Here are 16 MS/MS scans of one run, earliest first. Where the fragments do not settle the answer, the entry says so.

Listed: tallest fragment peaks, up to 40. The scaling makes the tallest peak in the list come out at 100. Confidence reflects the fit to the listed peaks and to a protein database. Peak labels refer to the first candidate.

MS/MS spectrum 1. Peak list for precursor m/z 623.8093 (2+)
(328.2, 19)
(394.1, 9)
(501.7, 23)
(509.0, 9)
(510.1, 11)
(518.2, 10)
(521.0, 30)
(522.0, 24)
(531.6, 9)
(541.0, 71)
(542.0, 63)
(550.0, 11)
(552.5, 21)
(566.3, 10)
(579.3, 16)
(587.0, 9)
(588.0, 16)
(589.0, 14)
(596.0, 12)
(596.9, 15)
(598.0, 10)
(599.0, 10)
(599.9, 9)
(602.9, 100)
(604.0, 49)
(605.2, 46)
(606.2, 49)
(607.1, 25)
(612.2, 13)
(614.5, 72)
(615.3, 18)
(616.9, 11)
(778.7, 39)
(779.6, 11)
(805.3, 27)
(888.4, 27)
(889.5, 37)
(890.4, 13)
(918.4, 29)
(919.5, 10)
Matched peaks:
- b3, 328.2
- prec-H2O(2+), 614.5
- y7, 805.3
- y8, 918.4
- y8 13C, 919.5
Peptide matches:
- DLVLGENQDSR as its M+1 isotope (possible)

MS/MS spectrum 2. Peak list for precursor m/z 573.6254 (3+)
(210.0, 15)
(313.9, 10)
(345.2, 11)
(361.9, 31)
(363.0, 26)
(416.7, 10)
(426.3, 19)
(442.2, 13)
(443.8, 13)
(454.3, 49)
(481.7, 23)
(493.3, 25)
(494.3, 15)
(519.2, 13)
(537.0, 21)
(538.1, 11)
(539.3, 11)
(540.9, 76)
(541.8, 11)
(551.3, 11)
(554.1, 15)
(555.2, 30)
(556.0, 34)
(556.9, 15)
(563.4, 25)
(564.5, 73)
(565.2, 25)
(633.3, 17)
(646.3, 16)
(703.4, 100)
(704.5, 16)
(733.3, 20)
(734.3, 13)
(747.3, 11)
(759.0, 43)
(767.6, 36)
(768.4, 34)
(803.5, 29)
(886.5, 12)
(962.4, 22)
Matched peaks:
- y3, 345.2
- y8(2+), 416.7
- y4-H2O, 442.2
- b8(2+), 443.8
- b9(2+), 493.3
- b10(2+), 537.0
- b11-H2O(2+), 563.4
- y6, 646.3
- y7, 733.3
- y7 13C, 734.3
- b8, 886.5
Peptide matches:
- TGEEKEIVVSADDGIR as its M+1 isotope (likely)

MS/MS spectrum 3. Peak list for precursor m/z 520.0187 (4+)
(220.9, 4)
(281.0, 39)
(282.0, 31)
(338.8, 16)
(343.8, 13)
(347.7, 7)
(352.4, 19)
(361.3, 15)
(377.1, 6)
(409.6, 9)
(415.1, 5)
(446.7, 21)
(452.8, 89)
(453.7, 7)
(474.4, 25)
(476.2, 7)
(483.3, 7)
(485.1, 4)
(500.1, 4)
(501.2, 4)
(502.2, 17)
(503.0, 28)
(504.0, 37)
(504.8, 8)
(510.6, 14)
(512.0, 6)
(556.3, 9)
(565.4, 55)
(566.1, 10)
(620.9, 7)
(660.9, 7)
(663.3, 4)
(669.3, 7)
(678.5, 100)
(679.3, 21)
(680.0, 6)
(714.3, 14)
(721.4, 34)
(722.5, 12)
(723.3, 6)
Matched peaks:
- b3, 352.4
- b7(2+), 361.3
- y12(3+), 452.8
- b9(2+), 474.4
- y10(2+), 565.4
- y12(2+), 678.5
- y13(2+), 714.3
Peptide matches:
- TLHGLQAPEPASHTLFNDK as its M+1 isotope (likely)

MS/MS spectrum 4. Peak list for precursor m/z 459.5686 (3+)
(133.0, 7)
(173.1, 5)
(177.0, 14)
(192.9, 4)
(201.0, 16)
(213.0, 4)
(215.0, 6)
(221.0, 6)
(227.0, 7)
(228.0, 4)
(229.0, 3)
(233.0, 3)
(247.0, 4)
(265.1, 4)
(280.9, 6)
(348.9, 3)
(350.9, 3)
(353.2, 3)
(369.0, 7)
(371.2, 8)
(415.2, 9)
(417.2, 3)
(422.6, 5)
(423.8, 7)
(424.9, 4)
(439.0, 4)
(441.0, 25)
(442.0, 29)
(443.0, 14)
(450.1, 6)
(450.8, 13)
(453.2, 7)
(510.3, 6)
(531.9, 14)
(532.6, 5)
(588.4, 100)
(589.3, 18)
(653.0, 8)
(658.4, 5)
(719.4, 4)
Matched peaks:
- a2, 173.1
- b2, 201.0
- y4, 510.3
- y8(2+), 531.9
- y9(2+), 588.4
- y10(2+), 653.0
- b6, 719.4
Peptide matches:
- AELLEYFPEHK as its M+1 isotope (confident)
Theoretical neutral mass: 1374.6820 Da | Bond coverage: 5 of 10

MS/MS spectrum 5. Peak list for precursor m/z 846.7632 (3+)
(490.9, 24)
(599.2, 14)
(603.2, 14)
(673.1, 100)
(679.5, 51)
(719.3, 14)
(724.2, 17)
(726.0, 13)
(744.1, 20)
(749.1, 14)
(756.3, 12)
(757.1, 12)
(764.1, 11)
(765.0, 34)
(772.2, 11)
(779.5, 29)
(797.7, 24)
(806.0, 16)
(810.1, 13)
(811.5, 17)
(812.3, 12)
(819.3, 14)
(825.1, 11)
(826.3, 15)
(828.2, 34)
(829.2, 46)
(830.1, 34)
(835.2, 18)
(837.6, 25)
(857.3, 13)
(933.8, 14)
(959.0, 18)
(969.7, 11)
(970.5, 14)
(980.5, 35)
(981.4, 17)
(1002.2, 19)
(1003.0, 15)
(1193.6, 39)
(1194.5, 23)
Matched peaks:
- y10(2+), 490.9
- b6, 599.2
- y14(2+), 673.1
- y16(2+), 744.1
- b16(2+), 779.5
- b17(2+), 828.2
- y18(2+), 857.3
- y20(2+), 970.5
- y10, 980.5
- y10 13C, 981.4
- b12, 1193.6
- b12 13C, 1194.5
Peptide matches:
- VEVEAAPEPEAAPPAVPAAEPEAPAK as its M+1 isotope (possible)

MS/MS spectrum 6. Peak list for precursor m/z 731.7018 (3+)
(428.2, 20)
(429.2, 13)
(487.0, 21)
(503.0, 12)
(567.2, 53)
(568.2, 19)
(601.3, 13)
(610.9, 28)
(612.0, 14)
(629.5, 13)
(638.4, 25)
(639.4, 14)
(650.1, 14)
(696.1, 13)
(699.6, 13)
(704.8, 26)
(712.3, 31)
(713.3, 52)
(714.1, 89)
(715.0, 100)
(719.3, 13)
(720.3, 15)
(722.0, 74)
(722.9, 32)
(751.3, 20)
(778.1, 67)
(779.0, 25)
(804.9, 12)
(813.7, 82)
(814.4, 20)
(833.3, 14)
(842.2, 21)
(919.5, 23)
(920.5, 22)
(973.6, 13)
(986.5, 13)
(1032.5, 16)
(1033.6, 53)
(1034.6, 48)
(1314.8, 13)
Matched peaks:
- b9(2+), 487.0
- y5, 567.2
- y5 13C, 568.2
- y12(2+), 610.9
- y6, 638.4
- b12(2+), 650.1
- b14-H2O(2+), 712.3
- y7, 751.3
- b15(2+), 778.1
- b16(2+), 813.7
- b17(2+) or y17-H2O(2+), 842.2
Peptide matches:
- WAHPAPLAQPDDAALAGYTAR as its M+1 isotope (probable)
Theoretical neutral mass: 2191.0811 Da | Bond coverage: 5 of 20

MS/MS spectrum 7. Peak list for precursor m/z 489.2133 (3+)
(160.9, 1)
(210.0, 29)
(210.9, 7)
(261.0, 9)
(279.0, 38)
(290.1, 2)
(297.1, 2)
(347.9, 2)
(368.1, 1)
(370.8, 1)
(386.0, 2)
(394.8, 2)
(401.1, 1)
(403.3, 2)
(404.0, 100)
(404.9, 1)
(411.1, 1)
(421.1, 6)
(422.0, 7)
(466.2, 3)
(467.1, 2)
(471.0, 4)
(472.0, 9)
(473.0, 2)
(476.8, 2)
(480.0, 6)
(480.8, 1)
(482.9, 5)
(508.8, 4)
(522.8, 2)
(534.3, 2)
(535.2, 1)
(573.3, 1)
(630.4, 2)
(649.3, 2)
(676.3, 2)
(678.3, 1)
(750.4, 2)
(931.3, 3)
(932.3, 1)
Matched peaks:
- y3, 421.1
- b8(2+), 466.2
- prec-H2O(3+), 482.9
- b9(2+), 522.8
- b8, 931.3
- b8 13C, 932.3
Peptide matches:
- LGDHFDMDLMDR as its M+1 isotope (likely)

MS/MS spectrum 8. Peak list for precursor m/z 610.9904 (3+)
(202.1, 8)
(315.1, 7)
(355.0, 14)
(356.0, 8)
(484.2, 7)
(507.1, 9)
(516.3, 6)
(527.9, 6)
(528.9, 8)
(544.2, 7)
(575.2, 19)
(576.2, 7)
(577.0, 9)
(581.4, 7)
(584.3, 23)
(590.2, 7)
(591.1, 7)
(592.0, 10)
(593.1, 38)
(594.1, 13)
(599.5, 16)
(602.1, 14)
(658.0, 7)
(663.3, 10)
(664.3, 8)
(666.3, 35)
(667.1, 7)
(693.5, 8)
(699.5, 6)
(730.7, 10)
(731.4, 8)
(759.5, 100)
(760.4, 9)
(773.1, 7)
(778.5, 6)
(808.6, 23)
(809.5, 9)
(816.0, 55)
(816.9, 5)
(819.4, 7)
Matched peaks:
- y5, 516.3
- b9(2+), 527.9
- b10-H2O(2+), 575.2
- b10(2+), 584.3
- b11(2+), 658.0
- y6, 663.3
- b12(2+), 693.5
- y12(2+), 699.5
- y7-NH3, 759.5
- y7-NH3 13C, 760.4
- y13(2+), 773.1
- b14(2+), 778.5
- y14(2+), 808.6
Peptide matches:
- DVAFLHNEQLFAVAQK as its M+1 isotope (confident)
Theoretical neutral mass: 1828.9472 Da | Bond coverage: 8 of 15

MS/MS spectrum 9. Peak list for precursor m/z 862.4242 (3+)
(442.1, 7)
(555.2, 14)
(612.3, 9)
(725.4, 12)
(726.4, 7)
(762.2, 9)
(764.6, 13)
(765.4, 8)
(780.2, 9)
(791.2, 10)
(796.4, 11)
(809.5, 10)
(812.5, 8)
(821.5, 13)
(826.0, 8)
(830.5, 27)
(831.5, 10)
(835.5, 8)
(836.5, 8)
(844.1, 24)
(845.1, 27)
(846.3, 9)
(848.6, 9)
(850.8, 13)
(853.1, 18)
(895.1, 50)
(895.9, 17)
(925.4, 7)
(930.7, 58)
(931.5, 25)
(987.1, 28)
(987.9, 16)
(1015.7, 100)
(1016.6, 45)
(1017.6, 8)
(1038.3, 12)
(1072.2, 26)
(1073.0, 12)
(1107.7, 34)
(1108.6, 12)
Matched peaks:
- b5, 442.1
- b6, 555.2
- b7, 612.3
- b8, 725.4
- b8 13C, 726.4
- b9, 796.4
- y16-H2O(2+), 821.5
- y16(2+), 830.5
- y17(2+), 895.1
- b10, 925.4
- y18(2+), 930.7
- y19(2+), 987.1
- y20(2+), 1015.7
- y21(2+), 1072.2
- y22(2+), 1107.7
Peptide matches:
- GEAIAIGIAEMPTAVMATC[Carbamidomethyl]DHGAVAK as its M+1 isotope (probable)
Theoretical neutral mass: 2583.2495 Da | Bond coverage: 7 of 25

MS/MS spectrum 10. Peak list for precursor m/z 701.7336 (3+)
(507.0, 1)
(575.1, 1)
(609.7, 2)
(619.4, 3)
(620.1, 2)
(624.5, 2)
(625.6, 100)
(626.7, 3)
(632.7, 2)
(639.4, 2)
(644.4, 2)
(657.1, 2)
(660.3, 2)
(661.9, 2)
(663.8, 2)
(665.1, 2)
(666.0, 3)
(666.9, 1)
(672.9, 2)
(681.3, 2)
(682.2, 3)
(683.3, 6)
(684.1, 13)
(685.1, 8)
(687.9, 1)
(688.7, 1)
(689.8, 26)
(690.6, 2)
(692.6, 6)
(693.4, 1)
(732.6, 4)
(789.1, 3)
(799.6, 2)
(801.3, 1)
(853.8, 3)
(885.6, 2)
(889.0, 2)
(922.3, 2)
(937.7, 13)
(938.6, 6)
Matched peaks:
- y18(3+), 625.6
- y12(2+), 632.7
- y14(2+), 732.6
- y15(2+), 789.1
- y16(2+), 853.8
- y18(2+), 937.7
Peptide matches:
- DLPAELSITPGVVSHNVLLK as its M+1 isotope (probable)
Theoretical neutral mass: 2101.1783 Da | Bond coverage: 5 of 19

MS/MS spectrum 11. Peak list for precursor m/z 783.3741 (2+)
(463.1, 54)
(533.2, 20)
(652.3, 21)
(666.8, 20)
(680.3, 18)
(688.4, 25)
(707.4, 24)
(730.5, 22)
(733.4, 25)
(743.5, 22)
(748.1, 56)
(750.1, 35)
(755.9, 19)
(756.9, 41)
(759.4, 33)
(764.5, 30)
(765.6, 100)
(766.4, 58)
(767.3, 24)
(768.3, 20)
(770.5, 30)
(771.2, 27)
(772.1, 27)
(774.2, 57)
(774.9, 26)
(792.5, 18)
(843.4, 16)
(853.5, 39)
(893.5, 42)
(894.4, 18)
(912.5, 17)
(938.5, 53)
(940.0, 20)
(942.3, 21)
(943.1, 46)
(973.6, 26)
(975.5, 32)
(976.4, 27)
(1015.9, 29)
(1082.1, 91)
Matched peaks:
- y5, 533.2
- y7, 759.4
- prec-H2O(2+), 774.2
- y9, 975.5
Peptide matches:
- MESEISELLDAAEK as its M+1 isotope (possible)

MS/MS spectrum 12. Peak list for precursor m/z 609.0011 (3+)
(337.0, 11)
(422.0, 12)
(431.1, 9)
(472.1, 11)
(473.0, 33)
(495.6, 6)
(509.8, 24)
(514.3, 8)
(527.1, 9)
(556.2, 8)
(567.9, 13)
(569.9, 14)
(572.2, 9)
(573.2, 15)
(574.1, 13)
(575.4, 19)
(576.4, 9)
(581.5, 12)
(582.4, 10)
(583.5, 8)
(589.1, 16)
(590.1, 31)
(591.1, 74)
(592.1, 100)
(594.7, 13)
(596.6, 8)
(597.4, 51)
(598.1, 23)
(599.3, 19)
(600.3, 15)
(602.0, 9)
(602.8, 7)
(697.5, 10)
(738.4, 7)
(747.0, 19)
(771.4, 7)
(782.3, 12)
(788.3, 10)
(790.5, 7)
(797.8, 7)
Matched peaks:
- y4, 431.1
- y10-H2O(2+), 514.3
- prec-H2O(3+), 602.8
- b13(2+), 697.5
- b14(2+), 747.0
- y7-NH3, 771.4
- b15(2+), 782.3
- y7, 788.3
Peptide matches:
- NPVQINIGSIDELVANK as its M+1 isotope (possible)

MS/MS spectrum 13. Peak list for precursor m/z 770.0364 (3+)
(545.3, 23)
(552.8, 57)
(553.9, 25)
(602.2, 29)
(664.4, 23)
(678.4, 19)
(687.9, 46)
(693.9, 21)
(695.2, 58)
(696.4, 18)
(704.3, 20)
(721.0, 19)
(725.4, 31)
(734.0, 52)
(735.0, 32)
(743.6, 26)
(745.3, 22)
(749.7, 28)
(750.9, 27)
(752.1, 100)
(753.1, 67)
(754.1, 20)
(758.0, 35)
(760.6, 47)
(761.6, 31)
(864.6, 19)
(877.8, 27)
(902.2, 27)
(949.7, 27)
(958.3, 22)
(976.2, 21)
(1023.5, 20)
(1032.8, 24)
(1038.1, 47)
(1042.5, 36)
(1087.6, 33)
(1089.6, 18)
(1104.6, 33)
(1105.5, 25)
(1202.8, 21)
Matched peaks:
- b17(2+), 958.3
- y17(2+), 976.2
- b18(2+), 1038.1
- b19(2+), 1087.6
Peptide matches:
- IENVELSEETDKLVDSIC[Carbamidomethyl]VD as its M+1 isotope (likely)

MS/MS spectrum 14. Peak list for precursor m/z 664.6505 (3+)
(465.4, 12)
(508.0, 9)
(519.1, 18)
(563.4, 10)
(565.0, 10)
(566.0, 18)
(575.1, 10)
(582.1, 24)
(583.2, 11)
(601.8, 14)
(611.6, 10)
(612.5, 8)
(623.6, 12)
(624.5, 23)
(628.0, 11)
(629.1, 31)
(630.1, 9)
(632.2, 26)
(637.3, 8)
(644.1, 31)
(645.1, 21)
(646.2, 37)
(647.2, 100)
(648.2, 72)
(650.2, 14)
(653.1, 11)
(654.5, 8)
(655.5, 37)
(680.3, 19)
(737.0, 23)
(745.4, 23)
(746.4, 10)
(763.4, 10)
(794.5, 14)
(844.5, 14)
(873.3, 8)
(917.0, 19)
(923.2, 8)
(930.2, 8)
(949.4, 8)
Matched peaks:
- b9(2+), 465.4
- y6, 763.4
- b14(2+), 794.5
- y15(2+), 917.0
- y7, 949.4
Peptide matches:
- TGGYTTANYIWDMLQTR as its M+1 isotope (likely)

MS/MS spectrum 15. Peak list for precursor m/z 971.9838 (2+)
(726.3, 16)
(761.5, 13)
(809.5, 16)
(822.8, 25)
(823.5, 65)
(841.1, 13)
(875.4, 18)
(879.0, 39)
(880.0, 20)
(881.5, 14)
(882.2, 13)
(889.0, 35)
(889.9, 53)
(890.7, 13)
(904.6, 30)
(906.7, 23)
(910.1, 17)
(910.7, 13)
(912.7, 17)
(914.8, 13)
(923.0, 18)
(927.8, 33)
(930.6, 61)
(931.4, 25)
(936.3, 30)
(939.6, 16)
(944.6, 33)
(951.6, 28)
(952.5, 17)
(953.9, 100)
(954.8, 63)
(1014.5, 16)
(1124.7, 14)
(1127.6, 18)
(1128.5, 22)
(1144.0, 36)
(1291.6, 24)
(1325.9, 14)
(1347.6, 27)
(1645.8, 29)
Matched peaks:
- y17(2+), 927.8
- y9, 1014.5
- y10, 1127.6
- b12-H2O, 1291.6
- y12, 1347.6
Peptide matches:
- SPLPSLGYIFSFGEDNAK as its M+1 isotope (likely)

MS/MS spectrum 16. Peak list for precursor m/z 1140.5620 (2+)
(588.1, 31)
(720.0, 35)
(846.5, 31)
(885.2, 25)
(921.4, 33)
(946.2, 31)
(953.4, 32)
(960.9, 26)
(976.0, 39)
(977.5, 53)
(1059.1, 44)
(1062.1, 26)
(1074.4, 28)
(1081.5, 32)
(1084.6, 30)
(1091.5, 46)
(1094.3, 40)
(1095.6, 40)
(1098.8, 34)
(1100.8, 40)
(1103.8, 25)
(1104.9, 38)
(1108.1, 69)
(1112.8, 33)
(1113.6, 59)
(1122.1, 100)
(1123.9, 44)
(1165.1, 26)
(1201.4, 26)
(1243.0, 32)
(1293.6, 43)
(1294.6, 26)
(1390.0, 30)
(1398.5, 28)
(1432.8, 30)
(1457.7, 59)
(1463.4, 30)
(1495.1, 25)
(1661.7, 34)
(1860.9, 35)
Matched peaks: none made
Peptide matches: none found

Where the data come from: enzyme=trypsin. Fragmentation method: CID. Low-resolution MS/MS; allow 0.5 m/z on fragment masses.